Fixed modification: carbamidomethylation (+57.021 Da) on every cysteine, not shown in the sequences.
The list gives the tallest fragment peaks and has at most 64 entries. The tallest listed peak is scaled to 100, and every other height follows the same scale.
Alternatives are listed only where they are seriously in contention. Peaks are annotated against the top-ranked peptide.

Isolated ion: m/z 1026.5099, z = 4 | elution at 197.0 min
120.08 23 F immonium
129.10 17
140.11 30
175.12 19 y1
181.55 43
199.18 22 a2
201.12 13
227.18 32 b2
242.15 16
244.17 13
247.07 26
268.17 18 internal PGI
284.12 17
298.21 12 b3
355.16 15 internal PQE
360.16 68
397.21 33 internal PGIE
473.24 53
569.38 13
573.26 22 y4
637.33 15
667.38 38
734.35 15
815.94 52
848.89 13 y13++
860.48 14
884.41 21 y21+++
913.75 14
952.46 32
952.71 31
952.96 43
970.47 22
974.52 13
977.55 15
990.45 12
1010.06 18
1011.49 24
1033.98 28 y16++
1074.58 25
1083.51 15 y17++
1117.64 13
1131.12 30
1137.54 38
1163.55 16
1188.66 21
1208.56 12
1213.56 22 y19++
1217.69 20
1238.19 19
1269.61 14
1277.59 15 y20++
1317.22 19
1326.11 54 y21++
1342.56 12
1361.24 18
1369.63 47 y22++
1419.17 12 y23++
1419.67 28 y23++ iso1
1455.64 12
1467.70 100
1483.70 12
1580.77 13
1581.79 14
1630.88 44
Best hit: ILAPGIEPFSLQVSPQEMVQEIHQVLMDREDTCHR (90%)
Explained intensity: 29% | Bond coverage: 12 of 34 | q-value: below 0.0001 | Protein match: Clustered mitochondria protein homolog (CLUH, O75153) | Protein positions: 52-86 | Protein's organism: Homo sapiens | Observed mass: 4102.010 Da | Residues the ladder does not order: P4-Q12, E17-M18, Q20-I22, H23-D31, T32-H34
Another precursor seems to contribute: DMIILPEMVGSMVGVYNGK, charge 2, m/z 1027.01; its peaks: b2 247.07, b3 360.16, b4 473.24, y6 637.33, y10 1011.49, y14 1467.70, y15 1580.77

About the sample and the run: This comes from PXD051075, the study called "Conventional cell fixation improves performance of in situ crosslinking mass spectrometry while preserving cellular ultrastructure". Species listed for the study: Escherichia coli and Homo sapiens. Sample details: strain: A549; material: cells; treatment: no fixation; dose: 1 mM labeling reagent; time: 30 min labeling; medium: Ham's F-12K with 10% FBS. The digest was prepared with trypsin. Measured on Orbitrap Eclipse (HCD).